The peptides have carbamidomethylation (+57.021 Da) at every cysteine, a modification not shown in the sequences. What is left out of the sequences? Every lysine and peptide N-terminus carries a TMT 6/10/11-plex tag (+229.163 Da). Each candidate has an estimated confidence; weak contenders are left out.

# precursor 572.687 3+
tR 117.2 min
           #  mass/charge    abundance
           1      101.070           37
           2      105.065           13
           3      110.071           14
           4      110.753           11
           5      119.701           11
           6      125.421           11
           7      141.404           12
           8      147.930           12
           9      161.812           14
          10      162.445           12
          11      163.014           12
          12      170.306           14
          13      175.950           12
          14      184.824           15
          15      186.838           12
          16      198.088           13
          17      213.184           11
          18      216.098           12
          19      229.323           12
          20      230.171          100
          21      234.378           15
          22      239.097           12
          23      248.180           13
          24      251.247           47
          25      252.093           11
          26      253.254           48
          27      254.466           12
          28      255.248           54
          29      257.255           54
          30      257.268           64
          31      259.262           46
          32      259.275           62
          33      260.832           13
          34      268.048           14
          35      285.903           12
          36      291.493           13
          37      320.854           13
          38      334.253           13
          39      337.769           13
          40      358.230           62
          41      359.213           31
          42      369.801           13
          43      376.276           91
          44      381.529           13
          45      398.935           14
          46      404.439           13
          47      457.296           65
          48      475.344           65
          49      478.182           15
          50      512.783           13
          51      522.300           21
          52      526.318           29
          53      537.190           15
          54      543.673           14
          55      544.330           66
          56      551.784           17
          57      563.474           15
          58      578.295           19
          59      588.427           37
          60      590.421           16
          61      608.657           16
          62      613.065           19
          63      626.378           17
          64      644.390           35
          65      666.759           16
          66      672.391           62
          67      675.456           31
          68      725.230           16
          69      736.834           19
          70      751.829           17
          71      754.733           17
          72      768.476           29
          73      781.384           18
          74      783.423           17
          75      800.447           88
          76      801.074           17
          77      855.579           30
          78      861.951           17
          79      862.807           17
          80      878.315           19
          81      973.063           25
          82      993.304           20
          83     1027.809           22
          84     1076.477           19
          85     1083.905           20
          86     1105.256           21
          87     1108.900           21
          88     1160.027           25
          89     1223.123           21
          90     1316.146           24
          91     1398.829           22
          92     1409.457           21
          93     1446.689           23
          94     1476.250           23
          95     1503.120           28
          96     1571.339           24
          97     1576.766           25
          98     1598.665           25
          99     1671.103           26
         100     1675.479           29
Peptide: QVSQQLQSLVK
Match probability: 0.99
Mods: only the fixed ones
Chemical formula: C70[13C]8H136N18[15N]2O22
Calculated monoisotopic mass: 1715.0347 Da
Matched intensity: 31%
Protein match: Vitellogenin (MGAL_10B083961, A0A8B6F3S5)
Location: 1374-1384
Species: Mytilus galloprovincialis
Residues whose order the peaks leave open: L6-Q7
Peak identities: 101.070 imm(Q), 230.171 whole tag, 358.230 b1, 376.276 y1, 457.296 b2, 475.344 y2, 526.318 b3-H2O, 544.330 b3, 588.427 y3, 644.390 a4, 672.391 b4, 675.456 y4, 783.423 b5-NH3, 800.447 b5

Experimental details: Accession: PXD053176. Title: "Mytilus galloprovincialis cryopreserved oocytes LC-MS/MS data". The sample analysed here came from Mytilus galloprovincialis. Recorded for this sample: material: oocytes; multiplexed conditions: seawater control, DMSO 1.5 M, ethylene glycol 1.5 M, each cryoprotectant with flash freezing or monitored slow freezing; fraction: 6. The protease here was trypsin. These spectra were measured on LTQ Orbitrap Elite.